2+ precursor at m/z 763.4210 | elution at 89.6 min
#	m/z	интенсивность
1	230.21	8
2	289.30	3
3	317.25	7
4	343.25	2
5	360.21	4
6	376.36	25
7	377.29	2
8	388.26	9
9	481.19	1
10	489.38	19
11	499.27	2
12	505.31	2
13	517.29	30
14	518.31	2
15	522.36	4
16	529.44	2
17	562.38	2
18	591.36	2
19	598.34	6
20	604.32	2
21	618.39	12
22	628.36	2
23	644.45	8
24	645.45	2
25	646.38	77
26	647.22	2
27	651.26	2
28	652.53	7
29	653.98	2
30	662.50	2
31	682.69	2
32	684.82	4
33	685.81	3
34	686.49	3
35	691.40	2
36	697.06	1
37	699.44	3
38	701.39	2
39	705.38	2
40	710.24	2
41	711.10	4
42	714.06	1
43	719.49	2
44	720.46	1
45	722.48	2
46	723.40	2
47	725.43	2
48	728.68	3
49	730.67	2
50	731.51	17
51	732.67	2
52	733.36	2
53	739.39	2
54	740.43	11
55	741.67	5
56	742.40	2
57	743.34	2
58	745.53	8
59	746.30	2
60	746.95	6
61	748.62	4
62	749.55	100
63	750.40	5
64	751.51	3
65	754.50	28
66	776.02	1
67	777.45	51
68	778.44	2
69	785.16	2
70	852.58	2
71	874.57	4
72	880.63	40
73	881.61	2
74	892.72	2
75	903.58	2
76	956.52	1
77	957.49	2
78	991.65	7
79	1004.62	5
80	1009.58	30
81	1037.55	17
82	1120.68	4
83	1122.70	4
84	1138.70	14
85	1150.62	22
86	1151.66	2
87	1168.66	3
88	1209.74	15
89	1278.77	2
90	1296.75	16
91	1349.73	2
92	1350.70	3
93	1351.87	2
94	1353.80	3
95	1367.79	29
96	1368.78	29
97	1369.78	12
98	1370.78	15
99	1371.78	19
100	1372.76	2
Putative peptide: [+229.1629]-SAEEMPYLK[+229.1629], probability 99%
Molecular formula: C63[13C]8H114N12[15N]2O20S
Theoretical neutral mass: 1524.8264 Da
Intensity explained: 66%
Cleavages seen: 8 of 8
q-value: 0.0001
Source protein: 6-phosphofructo-2-kinase/fructose-2,6-bisphosphatase 3 (PFKFB3, Q16875)
Position in protein: 403-411
Species: Homo sapiens
Ion assignments: a1 = 289.30 | b1 = 317.25 | a2 = 360.21 | y1 = 376.36 | y1 isotope = 377.29 | b2 = 388.26 | y2 or a3 = 489.38 | b3 = 517.29 | b3 isotope = 518.31 | a4 = 618.39 | b4 = 646.38 | b4 isotope = 647.22 | y3 = 652.53 | y4-H2O = 731.51 | y4-H2O isotope = 732.67 | y4 = 749.55 | y4 isotope = 750.40 | prec-H2O++ = 754.50 | b5 = 777.45 | b5 isotope = 778.44 | b6 = 874.57 | y5 = 880.63 | y5 isotope = 881.61 | y6-H2O = 991.65 | y6 = 1009.58 | b7 = 1037.55 | y7-H2O = 1120.68 | a8 = 1122.70 | y7 = 1138.70 | b8 = 1150.62 | b8 isotope = 1151.66 | y8 = 1209.74

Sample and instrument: The sample is from Homo sapiens. Experimental condition: run type: fraction series; strain: Jurkat; material: cells; health: T-cell acute lymphoblastic leukemia cell line; time: 4 hours; tmt channels: vehicle (DMSO) x3, ALV1 1 µM, ALV2 1 µM; fraction: 14. Digestion protease: trypsin. Instrument: Orbitrap Fusion Lumos, CID. Fragment masses are of low resolution, good to about 0.5 m/z.